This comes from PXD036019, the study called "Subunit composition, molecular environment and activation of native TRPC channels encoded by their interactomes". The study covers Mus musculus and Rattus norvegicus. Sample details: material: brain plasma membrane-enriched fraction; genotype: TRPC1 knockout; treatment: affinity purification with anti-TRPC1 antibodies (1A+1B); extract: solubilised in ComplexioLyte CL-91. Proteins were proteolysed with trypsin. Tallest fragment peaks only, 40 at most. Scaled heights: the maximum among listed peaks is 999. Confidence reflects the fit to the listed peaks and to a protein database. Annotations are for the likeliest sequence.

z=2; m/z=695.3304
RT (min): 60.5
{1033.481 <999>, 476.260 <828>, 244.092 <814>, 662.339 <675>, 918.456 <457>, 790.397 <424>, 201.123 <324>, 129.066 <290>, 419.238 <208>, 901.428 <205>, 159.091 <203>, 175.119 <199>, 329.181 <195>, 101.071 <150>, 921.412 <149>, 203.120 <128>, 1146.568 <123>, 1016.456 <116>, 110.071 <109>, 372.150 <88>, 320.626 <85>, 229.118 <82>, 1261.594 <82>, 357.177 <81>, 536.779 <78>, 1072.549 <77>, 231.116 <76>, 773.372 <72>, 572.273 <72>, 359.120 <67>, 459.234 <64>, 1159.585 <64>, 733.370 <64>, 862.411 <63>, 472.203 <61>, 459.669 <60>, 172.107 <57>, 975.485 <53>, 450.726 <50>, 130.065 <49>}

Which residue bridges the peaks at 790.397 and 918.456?
The separation is 128.059, consistent with glutamine (Q) at residue mass 128.059.

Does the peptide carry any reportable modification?
No.

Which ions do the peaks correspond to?
m/z 101.071: a(2)
m/z 129.066: b(2)
m/z 159.091: imm W
m/z 175.119: y(1)
m/z 201.123: DI-CO internal
m/z 229.118: DI internal
m/z 244.092: b(3)
m/z 329.181: a(4)
m/z 357.177: b(4)
m/z 372.150: DQQ internal
m/z 419.238: y(3)
m/z 459.234: y(4)-NH3
m/z 472.203: b(5)
m/z 476.260: y(4)
m/z 662.339: y(5)
m/z 773.372: y(6)-NH3
m/z 790.397: y(6)
m/z 901.428: y(7)-NH3
m/z 918.456: y(7)
m/z 1016.456: y(8)-NH3
m/z 1033.481: y(8)
m/z 1146.568: y(9)
m/z 1261.594: y(10)

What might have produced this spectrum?
GADIDQQWGPFR
Probability correct: 0.99
Could also be: -